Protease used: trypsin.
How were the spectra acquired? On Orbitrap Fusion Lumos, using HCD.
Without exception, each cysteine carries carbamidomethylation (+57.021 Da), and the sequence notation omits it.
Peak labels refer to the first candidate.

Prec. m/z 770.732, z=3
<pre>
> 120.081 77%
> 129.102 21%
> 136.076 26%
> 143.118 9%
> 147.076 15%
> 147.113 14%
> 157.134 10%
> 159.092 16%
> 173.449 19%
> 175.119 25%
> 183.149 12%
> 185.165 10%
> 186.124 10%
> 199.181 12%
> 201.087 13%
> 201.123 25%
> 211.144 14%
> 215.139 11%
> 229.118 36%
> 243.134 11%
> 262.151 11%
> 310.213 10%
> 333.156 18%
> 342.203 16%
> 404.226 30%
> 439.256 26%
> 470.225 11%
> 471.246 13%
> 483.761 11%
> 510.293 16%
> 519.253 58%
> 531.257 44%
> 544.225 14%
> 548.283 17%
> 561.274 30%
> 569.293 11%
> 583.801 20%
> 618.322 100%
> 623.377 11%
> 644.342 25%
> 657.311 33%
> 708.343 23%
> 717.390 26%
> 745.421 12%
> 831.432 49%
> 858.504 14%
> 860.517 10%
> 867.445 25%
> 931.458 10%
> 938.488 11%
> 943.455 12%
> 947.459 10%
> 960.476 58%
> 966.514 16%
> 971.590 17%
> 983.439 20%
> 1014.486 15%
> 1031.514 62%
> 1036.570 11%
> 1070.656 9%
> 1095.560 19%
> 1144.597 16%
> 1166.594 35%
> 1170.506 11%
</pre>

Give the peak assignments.
y1 175.119
y3 404.226
y4 519.253
y5 618.322
y6 717.390
y7 831.432
y8 960.476
y9 1031.514
y10 1144.597
b2 229.118
b3 342.203
b4 471.246
b6 657.311
b8 867.445
b9 966.514
b10 1095.560
b11 1166.594
y8-NH3 943.455
y9-NH3 1014.486
a2 201.123
int. PI-CO 183.149
int. EA 201.087
int. PI 211.144
int. LE-CO 215.139
int. LE 243.134
int. PIV 310.213
int. EPIV 439.256
int. PIVEA 510.293
int. PIVEAL 623.377

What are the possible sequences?
* IDLEGEPIVEALAENVVDTQR, probability 0.99

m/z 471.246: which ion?
The ion at m/z 471.246 is b4, corresponding to the first 4 residues (IDLE), charge 1+.

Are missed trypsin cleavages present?
Missed sites: 0.